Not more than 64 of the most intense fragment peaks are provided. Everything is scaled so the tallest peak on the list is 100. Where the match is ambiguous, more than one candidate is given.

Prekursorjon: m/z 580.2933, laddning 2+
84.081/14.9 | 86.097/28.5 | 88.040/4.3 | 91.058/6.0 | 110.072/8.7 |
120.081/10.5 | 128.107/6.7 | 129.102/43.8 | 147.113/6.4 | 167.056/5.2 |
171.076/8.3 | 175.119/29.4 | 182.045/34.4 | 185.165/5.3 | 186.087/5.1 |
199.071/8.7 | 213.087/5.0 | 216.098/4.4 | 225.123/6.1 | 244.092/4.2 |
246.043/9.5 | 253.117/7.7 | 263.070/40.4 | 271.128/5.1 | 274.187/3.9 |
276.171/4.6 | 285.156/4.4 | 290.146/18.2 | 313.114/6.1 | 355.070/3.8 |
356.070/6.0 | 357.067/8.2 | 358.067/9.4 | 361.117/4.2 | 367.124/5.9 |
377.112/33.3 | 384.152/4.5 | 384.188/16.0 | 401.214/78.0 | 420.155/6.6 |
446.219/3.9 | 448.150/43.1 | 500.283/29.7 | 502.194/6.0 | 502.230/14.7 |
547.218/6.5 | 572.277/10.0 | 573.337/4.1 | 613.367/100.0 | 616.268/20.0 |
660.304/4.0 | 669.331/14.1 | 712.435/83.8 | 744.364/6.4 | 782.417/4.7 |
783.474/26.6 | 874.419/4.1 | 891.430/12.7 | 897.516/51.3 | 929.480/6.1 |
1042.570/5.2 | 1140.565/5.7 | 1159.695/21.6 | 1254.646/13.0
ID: DM(+15.99)NAVLVPER
Chance of being right: 99%
Formula: C48H82N14O17S
Mass error: +1.5 ppm
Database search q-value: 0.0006
Protein: Uncharacterized protein (NVIE_001500, A0A060HFG1)
Location: 28-37
Organism: Nitrososphaera viennensis
Precursor neutral mass: 1158.572 Da
Termini: one end was not made by the enzyme
Residues whose order the peaks leave open: D1-M2, P8-E9
Ions assigned: 175.12 y1 | 401.21 y3 | 500.28 y4 | 613.37 y5 | 712.44 y6 | 783.47 y7 | 897.52 y8 | 263.07 b2 | 377.11 b3 | 448.15 b4 | 547.22 b5 | 660.30 b6 | 384.19 y3-NH3 | 199.07 b2-CH4SO | 313.11 b3-CH4SO | 384.15 b4-CH4SO | 88.04 a1 | 420.16 a4 | 186.09 int. NA | 285.16 int. NAV | 86.10 imm(L/I)

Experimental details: The sample derives from Nitrososphaera viennensis EN76. Recorded for this sample: strain: EN76; material: membrane fraction; medium: freshwater medium with ammonium chloride and pyruvate; setting: continuous bioreactor culture; extract: n-dodecyl-beta-D-maltoside solubilised membrane proteins, gel bands. The protein sample was treated with trypsin for digestion. Instrument: Q Exactive HF. Peaks come from MaxQuant's processed lists, in which most multiply charged fragments are given as 1+.